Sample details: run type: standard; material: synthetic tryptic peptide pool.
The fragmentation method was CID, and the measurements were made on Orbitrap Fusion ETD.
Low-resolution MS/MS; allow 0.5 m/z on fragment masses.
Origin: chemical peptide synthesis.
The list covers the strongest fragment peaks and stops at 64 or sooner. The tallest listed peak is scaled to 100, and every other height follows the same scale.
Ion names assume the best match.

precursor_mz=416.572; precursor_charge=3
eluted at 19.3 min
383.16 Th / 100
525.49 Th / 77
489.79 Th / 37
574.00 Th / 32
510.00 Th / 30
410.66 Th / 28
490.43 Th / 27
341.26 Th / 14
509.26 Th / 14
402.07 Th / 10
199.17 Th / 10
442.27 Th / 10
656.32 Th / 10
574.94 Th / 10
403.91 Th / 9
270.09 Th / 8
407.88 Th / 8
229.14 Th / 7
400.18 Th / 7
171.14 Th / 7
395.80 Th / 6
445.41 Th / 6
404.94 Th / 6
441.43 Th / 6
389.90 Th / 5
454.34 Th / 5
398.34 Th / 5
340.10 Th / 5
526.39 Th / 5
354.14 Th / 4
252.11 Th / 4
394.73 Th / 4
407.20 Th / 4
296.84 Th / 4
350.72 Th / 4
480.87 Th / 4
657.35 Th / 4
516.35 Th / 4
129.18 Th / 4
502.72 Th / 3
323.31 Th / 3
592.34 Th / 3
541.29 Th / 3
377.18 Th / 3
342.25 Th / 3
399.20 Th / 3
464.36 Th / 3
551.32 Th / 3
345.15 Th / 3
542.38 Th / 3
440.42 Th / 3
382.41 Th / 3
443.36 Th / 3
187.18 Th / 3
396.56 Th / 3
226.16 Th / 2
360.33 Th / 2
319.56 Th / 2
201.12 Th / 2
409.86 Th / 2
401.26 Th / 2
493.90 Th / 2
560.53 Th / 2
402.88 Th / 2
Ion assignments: y11 3+ 383.16, y10 2+ 525.49, y9 2+ 489.79, y11 2+ 574.00, precursor-H2O 3+ 410.66, y3 341.26, b2 199.17, y4 442.27, y6 656.32, b8 2+ 403.91, b3 270.09, b3-H2O 252.11, y6 13C 657.35, b6 592.34, y5 541.29, y4 13C 443.36
Proposed peptide: TPAPPKDVTPPK
How sure: near certain, 99%
Alternative assignments: nothing close
Calculated monoisotopic mass: 1246.6921 Da
Cleavages seen: 7 of 11
Residues the ladder does not order: P4-K6, P10-K12